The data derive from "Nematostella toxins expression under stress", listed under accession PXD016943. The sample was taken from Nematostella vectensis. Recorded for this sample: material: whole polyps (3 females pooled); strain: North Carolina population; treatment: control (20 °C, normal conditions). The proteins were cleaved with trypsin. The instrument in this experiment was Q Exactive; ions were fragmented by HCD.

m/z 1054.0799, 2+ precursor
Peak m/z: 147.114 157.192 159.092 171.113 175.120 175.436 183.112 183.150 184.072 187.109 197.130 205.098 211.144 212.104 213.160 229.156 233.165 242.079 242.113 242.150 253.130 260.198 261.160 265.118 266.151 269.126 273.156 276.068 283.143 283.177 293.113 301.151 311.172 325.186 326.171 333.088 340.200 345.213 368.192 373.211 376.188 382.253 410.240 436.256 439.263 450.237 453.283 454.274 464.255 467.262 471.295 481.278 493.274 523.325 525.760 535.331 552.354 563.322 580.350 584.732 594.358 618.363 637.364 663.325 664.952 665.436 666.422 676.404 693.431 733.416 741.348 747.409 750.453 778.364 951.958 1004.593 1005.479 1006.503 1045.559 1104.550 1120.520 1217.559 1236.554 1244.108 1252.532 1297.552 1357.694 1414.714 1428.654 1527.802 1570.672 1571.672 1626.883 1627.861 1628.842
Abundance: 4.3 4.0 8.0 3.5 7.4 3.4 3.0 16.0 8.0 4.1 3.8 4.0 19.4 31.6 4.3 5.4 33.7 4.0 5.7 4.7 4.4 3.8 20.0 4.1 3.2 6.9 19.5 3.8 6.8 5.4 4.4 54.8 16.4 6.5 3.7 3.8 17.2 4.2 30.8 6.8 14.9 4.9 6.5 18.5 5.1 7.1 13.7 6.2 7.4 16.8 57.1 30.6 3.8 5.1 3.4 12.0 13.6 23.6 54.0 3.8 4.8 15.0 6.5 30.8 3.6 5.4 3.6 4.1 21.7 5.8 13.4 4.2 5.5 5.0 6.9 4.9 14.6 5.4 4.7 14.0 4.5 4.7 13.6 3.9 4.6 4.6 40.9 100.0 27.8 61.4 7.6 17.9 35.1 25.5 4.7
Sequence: IGPNVVIGPGVVVQDGAC[+57.0215]LSR [very strong, 99%]
Modifications: carbamidomethylation on C18 | Chemical formula: C91H155N27O28S | Intensity explained: 48% | Bonds covered: 9 of 20 | Protein's organism: Nematostella vectensis
Interpreted peaks:
* 175.120 = y1
* 663.325 = y6
* 1005.479 = y9
* 1104.550 = y10
* 1357.694 = y13
* 1414.714 = y14
* 1527.802 = y15
* 1626.883 = y16
* 171.113 = b2
* 481.278 = b5
* 580.350 = b6
* 693.431 = b7
* 750.453 = b8
* 464.255 = b5-NH3
* 563.322 = b6-NH3
* 676.404 = b7-NH3
* 453.283 = a5
* 552.354 = a6
* 665.436 = a7
* 1045.559 = precursor-NH3²⁺
* 212.104 = int. GPG
* 269.126 = int. GPN
* 311.172 = int. PNV
* 325.186 = int. IGPG
* 368.192 = int. GPNV
* 410.240 = int. PNVV
* 523.325 = int. PNVVI